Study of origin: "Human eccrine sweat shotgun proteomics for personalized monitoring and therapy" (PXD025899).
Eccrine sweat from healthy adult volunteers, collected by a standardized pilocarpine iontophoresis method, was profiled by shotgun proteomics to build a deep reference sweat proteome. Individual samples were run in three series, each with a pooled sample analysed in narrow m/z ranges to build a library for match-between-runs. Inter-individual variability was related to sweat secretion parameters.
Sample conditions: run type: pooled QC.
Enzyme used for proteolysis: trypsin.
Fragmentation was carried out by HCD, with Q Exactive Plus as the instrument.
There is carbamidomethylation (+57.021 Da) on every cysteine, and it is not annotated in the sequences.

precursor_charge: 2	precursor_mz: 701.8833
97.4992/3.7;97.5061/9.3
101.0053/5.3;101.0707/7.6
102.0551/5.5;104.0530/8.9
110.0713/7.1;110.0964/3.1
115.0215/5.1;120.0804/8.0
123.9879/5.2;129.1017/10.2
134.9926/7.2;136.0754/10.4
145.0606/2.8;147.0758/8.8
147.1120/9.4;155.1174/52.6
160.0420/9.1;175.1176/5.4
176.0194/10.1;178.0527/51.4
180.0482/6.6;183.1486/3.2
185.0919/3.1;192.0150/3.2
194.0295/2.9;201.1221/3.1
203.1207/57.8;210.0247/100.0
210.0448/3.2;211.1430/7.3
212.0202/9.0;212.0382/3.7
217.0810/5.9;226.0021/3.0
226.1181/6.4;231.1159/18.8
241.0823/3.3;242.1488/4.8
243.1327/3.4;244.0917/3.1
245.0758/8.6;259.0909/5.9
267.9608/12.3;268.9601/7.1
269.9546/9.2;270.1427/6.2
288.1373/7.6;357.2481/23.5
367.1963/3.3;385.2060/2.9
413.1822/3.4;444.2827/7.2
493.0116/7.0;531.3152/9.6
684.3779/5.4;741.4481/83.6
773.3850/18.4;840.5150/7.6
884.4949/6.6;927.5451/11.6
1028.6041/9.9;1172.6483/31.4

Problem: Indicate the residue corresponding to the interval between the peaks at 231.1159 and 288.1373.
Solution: The peaks are 57.0214 apart, matching glycine (G) with residue mass 57.0215.

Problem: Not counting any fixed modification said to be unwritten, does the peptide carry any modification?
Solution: No, nothing to report.

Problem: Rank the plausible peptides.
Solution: VMGSTSVPLSSPLK
Certainty: firm

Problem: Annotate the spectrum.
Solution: y7 at 741.45; a2 at 203.12; y12 at 1172.65; y3 at 357.25; b2 at 231.12; y9 at 927.55; y1-H2O at 129.10; y10 at 1028.60; y5 at 531.32; y1 at 147.11; immonium M at 104.05; y8 at 840.52; b3 at 288.14; y4 at 444.28; internal-TSVP at 385.21

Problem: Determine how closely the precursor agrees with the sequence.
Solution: By calculation the m/z is 701.8842, which means an error of -1.2 ppm.

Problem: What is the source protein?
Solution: Ganglioside GM2 activator (GM2A, P17900), residues 68 to 81.

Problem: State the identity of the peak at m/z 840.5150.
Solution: m/z 840.5150, ion y8, the last 8 residues (VPLSSPLK), charge 1+.

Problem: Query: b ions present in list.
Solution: b2 and b3.